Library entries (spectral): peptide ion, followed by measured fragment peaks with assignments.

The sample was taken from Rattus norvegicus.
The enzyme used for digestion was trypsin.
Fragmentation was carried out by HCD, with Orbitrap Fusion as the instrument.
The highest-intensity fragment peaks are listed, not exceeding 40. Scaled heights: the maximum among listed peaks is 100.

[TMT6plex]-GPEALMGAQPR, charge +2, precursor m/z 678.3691
140.082 7
158.092 15 y_1-NH3
175.119 36 y_1
186.153 9
188.159 13
227.102 14 PE internal
230.170 100 intact tag
248.181 46
255.145 39 y_2-NH3
259.197 13 a_1
272.172 28 y_2
287.191 24 b_1
298.140 17 PEA internal
301.244 12
366.178 7
376.276 13
411.223 6 PEAL internal
485.292 12 a_3
513.288 31 b_3
528.288 11 y_5
544.365 7
556.330 11 a_4
584.325 60 b_4
659.329 12 y_6
669.413 16 a_5
697.409 61 b_5
772.413 12 y_7
828.449 22 b_6
843.450 27 y_8
885.470 34 b_7
928.513 14 a_8
956.507 27 b_8
1069.546 26 y_10
1084.564 12 b_9
1126.568 25
1180.580 16
1183.589 9
1197.604 41
1198.604 48
1200.614 37
Estimated confidence: 0.99

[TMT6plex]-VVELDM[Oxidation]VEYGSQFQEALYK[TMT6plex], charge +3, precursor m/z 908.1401
120.081 17 imm. F
136.076 100 imm. Y
175.119 21
183.149 38
211.144 13
230.170 77 intact tag
248.181 32
251.150 9
276.065 12
289.096 10
301.244 20 a_1
329.239 33 b_1
376.276 36 y_1
389.150 10
428.307 10 b_2
457.297 8
476.308 17
486.202 20
539.340 19 y_2
547.345 20
557.351 17 b_3
588.325 40
652.424 12 y_3
662.372 65
673.372 96
723.461 9 y_4
785.462 35 b_5
825.434 14
826.437 19
852.504 9 y_5
862.486 14
868.498 10 b_6-CH4SO
927.487 8
932.494 13 b_6
936.500 8
954.480 27
955.481 31
1025.514 18
1026.517 36
1053.578 11
Estimated confidence: 0.99

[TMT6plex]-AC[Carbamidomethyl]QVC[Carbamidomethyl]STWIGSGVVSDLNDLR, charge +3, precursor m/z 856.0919
120.081 23
136.076 15
158.092 12 y_1-NH3
159.092 100 imm. W
175.119 51 y_1
230.170 64 intact tag
248.181 19
255.145 15
272.172 78
288.203 84 y_2
343.254 13
344.687 13
376.276 31
461.238 17 b_2
478.265 12
561.302 18 a_3
589.297 65 b_3
602.776 22
615.367 18
630.356 32 y_5
660.370 13 a_4
688.365 54 b_4
704.445 29
744.409 35
748.408 18
815.446 44
819.447 19
832.415 23 y_7
848.395 27 b_5
928.529 20
931.483 25 y_8
935.427 19 b_6
966.512 22
1008.478 14 a_7
1018.463 34 b_7-H2O
1036.474 36 b_7
1056.586 14
1087.572 13 y_10
1142.618 33
1231.625 33 y_12
Estimated confidence: 0.99

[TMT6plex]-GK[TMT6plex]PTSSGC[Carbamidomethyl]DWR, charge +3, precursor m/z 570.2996
158.092 5 y_1-NH3
159.092 15 imm. W
175.119 20 y_1
188.160 3
230.170 32 intact tag
248.181 5
287.192 4 b_1
299.150 6
304.218 6
308.731 15
322.729 5 b_2 2+
327.145 5
344.172 10 y_2-NH3
361.198 100 y_2
376.276 6
407.782 4
421.779 4 b_4 2+
451.298 4
465.295 5 b_5 2+
486.325 4
487.323 5
494.814 4
508.811 4 b_6 2+
537.322 5 b_7 2+
603.340 11
617.337 5 b_8 2+
638.858 6
674.851 37 b_9 2+
705.250 3
775.884 7
776.383 10
981.557 4
982.553 5
985.560 3
1065.441 12 y_9
1190.568 6
1191.566 9
1194.573 5
1392.630 4
1394.632 4
Estimated confidence: 0.99

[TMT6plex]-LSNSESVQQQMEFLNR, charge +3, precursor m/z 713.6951
175.119 27 y_1
227.103 18
230.170 62 intact tag
239.114 17
240.098 25
272.135 16 y_2-NH3
289.162 18 y_2
343.255 23 b_1
356.146 24
376.277 16
401.764 29
430.287 18 b_2
463.308 35
485.827 31
499.824 36
544.330 37 b_3
549.315 36 y_4
550.348 47
578.860 23
586.875 27
591.867 28
600.872 87
622.340 27
631.362 35 b_4
678.357 23 y_5
699.923 19
721.409 34
732.410 23 a_5
760.405 58 b_5
764.444 24
778.441 100
809.398 33 y_6
819.442 21 a_6
829.426 55 b_6-H2O
834.492 16
847.436 60 b_6
937.456 21 y_7
946.504 18 b_7
948.535 22
1065.514 17 y_8
Estimated confidence: 0.99